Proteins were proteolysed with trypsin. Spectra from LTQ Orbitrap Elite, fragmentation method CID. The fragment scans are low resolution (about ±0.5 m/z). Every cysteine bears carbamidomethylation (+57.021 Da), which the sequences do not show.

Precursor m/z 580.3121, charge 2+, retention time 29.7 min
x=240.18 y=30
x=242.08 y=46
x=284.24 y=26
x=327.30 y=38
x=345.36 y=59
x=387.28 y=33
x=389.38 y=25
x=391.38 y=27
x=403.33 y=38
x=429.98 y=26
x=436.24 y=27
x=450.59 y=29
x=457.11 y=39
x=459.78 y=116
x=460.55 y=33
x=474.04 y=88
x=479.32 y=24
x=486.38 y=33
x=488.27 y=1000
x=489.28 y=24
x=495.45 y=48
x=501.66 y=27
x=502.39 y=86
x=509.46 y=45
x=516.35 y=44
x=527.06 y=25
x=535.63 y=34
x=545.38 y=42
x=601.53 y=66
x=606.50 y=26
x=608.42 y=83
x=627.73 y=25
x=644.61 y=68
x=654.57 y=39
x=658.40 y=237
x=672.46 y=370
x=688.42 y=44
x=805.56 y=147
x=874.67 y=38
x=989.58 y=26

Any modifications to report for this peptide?
Yes, as follows: oxidation on M5.

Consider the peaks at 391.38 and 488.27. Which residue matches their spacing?
The distance between the peaks is 96.89, which fits the residue mass of proline (P), 97.05.

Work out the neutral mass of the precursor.
1158.610 Da, from (m/z − 1.00728) × 2.

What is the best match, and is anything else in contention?
VAALM(ox)GIPTDR
Confidence: high

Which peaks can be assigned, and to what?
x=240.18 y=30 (unassigned)
x=242.08 y=46 (b3)
x=284.24 y=26 (unassigned)
x=327.30 y=38 (a4)
x=345.36 y=59 (unassigned)
x=387.28 y=33 (unassigned)
x=389.38 y=25 (unassigned)
x=391.38 y=27 (y3)
x=403.33 y=38 (y7++)
x=429.98 y=26 (unassigned)
x=436.24 y=27 (unassigned)
x=450.59 y=29 (unassigned)
x=457.11 y=39 (unassigned)
x=459.78 y=116 (y8++)
x=460.55 y=33 (unassigned)
x=474.04 y=88 (unassigned)
x=479.32 y=24 (unassigned)
x=486.38 y=33 (unassigned)
x=488.27 y=1000 (y4)
x=489.28 y=24 (y4 M+1)
x=495.45 y=48 (y9++)
x=501.66 y=27 (unassigned)
x=502.39 y=86 (b5)
x=509.46 y=45 (unassigned)
x=516.35 y=44 (unassigned)
x=527.06 y=25 (unassigned)
x=535.63 y=34 (unassigned)
x=545.38 y=42 (unassigned)
x=601.53 y=66 (y5)
x=606.50 y=26 (unassigned)
x=608.42 y=83 (unassigned)
x=627.73 y=25 (unassigned)
x=644.61 y=68 (unassigned)
x=654.57 y=39 (b7-H2O)
x=658.40 y=237 (y6)
x=672.46 y=370 (b7)
x=688.42 y=44 (unassigned)
x=805.56 y=147 (y7)
x=874.67 y=38 (unassigned)
x=989.58 y=26 (y9)

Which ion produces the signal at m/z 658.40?
The peak at m/z 658.40 is assigned to y6, which represents the last 6 residues (GIPTDR), charge 1+.

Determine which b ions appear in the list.
b3, b5 and b7.

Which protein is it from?
Branched-chain amino acid ABC transporter, permease protein LivH (livH, Q1CXU2, Myxococcus xanthus), residues 191 to 201.

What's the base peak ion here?
m/z 488.27 is due to y4, that is, the last 4 residues (PTDR), charge 1+.